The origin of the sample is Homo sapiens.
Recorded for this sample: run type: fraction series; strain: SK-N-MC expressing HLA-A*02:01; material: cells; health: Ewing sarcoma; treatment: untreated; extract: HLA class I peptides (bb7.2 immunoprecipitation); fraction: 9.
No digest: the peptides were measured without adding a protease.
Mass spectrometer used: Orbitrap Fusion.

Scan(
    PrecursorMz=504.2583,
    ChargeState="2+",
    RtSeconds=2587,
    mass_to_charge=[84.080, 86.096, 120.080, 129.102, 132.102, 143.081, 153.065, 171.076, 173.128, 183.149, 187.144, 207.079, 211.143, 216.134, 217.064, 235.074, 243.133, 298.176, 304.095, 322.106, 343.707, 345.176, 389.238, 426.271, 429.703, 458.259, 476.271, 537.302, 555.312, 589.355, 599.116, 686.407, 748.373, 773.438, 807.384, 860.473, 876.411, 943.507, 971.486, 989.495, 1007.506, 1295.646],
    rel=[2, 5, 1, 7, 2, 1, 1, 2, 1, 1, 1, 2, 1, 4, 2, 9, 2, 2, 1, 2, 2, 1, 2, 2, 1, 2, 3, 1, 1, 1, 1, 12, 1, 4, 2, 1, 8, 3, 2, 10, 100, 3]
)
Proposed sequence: M(+15.99)SSPLSKEL (prob. 99%)
Modifications: oxidation on M1 | Elemental formula: C42H74N10O16S | Calculated mass: 1006.5005 Da | Precursor mass error: +1.5 ppm | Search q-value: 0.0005 | Neutral mass: 1006.502 Da
Fragment matches: 1007.506 parent, 686.407 y6, 235.074 b2, 876.411 b8, 86.096 imm L/I, 773.438 y7, 476.271 y4, 84.080 imm K-17, 132.102 y1, 322.106 b3, 389.238 y3, 243.133 y2-18, 171.076 b2-64, 343.707 y6(2+), 207.079 a2, 298.176 internal-SPL, 217.064 b2-18, 426.271 internal-PLSK, 458.259 y4-18, 860.473 y8, 345.176 internal-SKE, 304.095 b3-18, 555.312 internal-PLSKE, 589.355 y5, 429.703 b8-18(2+)